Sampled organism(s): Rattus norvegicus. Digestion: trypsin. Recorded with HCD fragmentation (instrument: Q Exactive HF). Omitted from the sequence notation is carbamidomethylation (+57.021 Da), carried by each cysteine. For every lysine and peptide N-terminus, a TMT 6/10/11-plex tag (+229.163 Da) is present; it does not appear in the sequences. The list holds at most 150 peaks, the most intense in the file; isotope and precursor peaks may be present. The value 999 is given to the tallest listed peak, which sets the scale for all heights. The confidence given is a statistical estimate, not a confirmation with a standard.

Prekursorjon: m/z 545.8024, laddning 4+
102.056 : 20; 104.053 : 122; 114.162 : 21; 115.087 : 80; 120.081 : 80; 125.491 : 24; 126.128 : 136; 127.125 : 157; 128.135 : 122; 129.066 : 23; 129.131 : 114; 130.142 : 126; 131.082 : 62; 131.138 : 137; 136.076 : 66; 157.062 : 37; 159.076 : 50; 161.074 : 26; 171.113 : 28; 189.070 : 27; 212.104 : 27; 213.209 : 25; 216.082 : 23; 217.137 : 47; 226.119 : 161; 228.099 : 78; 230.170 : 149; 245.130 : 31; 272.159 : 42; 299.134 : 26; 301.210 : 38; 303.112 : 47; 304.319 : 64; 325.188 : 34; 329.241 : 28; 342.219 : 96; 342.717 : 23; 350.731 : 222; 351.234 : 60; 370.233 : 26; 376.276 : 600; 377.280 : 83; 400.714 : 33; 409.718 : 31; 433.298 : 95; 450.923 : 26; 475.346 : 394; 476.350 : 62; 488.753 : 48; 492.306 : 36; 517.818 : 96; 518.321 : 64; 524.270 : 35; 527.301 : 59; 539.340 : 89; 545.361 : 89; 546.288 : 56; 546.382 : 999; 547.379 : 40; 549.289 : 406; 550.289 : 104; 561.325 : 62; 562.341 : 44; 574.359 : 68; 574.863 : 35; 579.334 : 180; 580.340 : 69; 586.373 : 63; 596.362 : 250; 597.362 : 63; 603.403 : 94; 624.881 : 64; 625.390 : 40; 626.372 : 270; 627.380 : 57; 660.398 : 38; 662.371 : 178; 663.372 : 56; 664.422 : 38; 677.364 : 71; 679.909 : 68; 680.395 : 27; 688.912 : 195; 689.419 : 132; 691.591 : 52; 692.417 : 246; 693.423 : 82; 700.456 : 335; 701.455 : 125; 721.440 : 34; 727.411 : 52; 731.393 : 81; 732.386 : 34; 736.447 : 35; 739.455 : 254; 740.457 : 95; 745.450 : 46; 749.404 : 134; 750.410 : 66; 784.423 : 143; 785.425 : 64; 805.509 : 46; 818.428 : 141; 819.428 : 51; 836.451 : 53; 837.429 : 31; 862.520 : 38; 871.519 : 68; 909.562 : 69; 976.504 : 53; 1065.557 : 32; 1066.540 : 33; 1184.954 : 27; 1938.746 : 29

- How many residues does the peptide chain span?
  It has 17 residues.

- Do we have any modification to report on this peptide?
  No, none.

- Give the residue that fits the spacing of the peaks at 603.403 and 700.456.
  Measured gap 97.053 versus residue mass 97.053: a match to proline (P).

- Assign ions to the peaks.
  376.28 y1
475.35 y2
603.40 y3
700.46 y4
350.73 y4 2+
871.52 y6
549.29 b3
662.37 b4
749.40 b5
586.37 y3-NH3
342.22 y4-NH3 2+
731.39 b5-H2O
818.43 b6-H2O
976.50 b8-H2O
131.08 internal-SA-CO
159.08 internal-SA
161.07 internal-MG-CO
189.07 internal-MG
212.10 internal-NP
226.12 internal-PQ
272.16 internal-SAI
303.11 internal-MGN
325.19 internal-PQV
104.05 M immonium
120.08 F immonium
230.17 tag ion
126.13 reporter
127.13 reporter
128.14 reporter
129.13 reporter
130.14 reporter
131.14 reporter
342.72 y4-NH3 2+ isotope
351.23 y4 2+ isotope
377.28 y1 isotope
476.35 y2 isotope
550.29 b3 isotope
663.37 b4 isotope
701.46 y4 isotope
750.41 b5 isotope
819.43 b6-H2O isotope

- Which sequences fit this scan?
  FGDLSSASAIMGNPQVK (confidence 99%)
Likely also present: VYSILGATLKDEGK (4+), giving y2 433.30, y3 562.34, b3 579.33, y4 677.36, b4 692.42, b6 862.52